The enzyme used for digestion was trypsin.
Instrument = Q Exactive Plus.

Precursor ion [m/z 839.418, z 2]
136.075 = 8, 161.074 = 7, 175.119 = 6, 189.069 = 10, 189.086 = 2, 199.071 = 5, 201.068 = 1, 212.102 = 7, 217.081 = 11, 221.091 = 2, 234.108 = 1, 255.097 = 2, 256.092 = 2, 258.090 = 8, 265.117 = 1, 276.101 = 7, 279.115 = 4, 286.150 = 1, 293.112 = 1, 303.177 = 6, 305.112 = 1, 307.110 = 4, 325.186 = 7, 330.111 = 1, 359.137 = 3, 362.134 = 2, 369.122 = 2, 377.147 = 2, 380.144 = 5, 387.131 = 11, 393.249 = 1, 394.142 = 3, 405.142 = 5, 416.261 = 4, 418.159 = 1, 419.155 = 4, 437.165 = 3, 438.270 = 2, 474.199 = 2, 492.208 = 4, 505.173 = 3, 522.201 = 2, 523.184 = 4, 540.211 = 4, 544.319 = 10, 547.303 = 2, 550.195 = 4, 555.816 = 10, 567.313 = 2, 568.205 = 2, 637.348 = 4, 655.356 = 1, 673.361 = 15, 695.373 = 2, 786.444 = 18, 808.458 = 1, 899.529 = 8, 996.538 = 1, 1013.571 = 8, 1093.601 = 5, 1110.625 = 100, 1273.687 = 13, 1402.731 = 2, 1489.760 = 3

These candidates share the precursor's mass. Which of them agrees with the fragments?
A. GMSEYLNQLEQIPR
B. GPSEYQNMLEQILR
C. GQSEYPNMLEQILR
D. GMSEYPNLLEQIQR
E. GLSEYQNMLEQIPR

Option D, GMSEYPNLLEQIQR.

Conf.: almost certain
Ion assignments: immonium Y 136.075, a(2) 161.074, y(1) 175.119, b(2) 189.069, int SE-CO 189.086, int SE-H2O 199.071, int PN 212.102, int SE 217.081, b(3)-H2O 258.090, int EY-CO 265.117, b(3) 276.101, y(2)-NH3 286.150, int EY 293.112, y(2) 303.177, int PNL 325.186, int SEY-H2O 362.134, a(4) 377.147, int SEY 380.144, b(4)-H2O 387.131, b(4) 405.142, y(3) 416.261, int PNLL 438.270, a(5) 540.211, y(4) 544.319, y(9)-NH3²⁺ 547.303, b(5)-H2O 550.195, y(9)²⁺ 555.816, int PNLLE 567.313, b(5) 568.205, y(10)²⁺ 637.348, y(5)-H2O 655.356, y(5) 673.361, int PNLLEQ 695.373, y(6) 786.444, y(7) 899.529, y(8)-NH3 996.538, y(8) 1013.571, y(9)-NH3 1093.601, y(9) 1110.625, y(10) 1273.687, y(11) 1402.731, y(12) 1489.760